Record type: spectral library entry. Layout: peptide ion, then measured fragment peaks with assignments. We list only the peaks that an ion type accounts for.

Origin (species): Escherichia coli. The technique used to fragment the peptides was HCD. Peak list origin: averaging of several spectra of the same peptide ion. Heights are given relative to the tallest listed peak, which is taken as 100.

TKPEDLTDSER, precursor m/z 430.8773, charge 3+
(102.055,18) immonium E
(158.092,18) y1-NH3
(175.119,88) y1
(212.140,11) b2-H2O
(230.150,23) b2
(304.163,12) y2
(342.130,83) internal PED
(391.194,92) y3
(455.212,14) internal PEDL
(506.220,100) y4
(522.235,14) y9-H2O²⁺
(571.271,33) b5
(607.269,71) y5
(817.368,10) y7-H2O
Conf.: 99%

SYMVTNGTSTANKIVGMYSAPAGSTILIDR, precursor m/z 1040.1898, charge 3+
(215.141,2) internal TI
(223.109,14) a2
(226.120,2) internal PAG
(231.118,2) internal MV
(243.146,2) internal NK
(251.105,28) b2
(290.148,3) y2
(332.165,2) internal MVT
(364.135,2) b3-H2O
(382.146,28) b3
(403.233,2) y3
(453.220,3) a4
(481.215,6) b4
(516.319,4) y4
(521.802,17) y10²⁺
(557.320,2) y11²⁺
(564.252,2) b5-H2O
(582.263,3) b5
(629.402,2) y5
(730.451,2) y6
(817.485,3) y7
(874.506,12) y8
(945.548,7) y9
(1024.583,2) y10-H2O
(1042.596,100) y10
(1113.637,15) y11
(1183.621,3) y23²⁺
(1200.667,26) y12
(1212.144,5) y24²⁺
(1260.646,2) y25-NH3²⁺
(1311.178,2) y26-NH3²⁺
(1363.730,14) y13
(1494.772,3) y14
(1551.796,20) y15
(1650.866,10) y16
(1763.945,4) y17
Conf.: 99%

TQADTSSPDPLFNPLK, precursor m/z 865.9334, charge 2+
(120.081,6) immonium F
(129.103,14) y1-H2O
(130.086,7) y1-NH3
(147.113,13) y1
(183.149,11) internal PL-CO
(185.092,8) internal SP
(187.071,6) internal AD
(202.119,6) a2
(211.144,10) internal PL
(212.103,14) b2-H2O
(217.083,6) internal DT
(230.114,100) b2
(288.119,10) internal ADT
(301.151,20) b3
(315.130,5) internal QAD
(325.189,7) internal NPL
(357.250,36) y3
(358.210,11) internal PLF
(399.152,11) b4-NH3
(416.178,14) b4
(454.268,9) y4-NH3
(471.293,35) y4
(499.214,5) b5-H2O
(517.227,5) b5
(618.362,13) y5
(828.499,89) y7
(1040.579,55) y9
(1127.618,23) y10
(1214.642,22) y11
(1315.688,13) y12
(1430.721,11) y13
(1501.750,20) y14
Conf.: 99%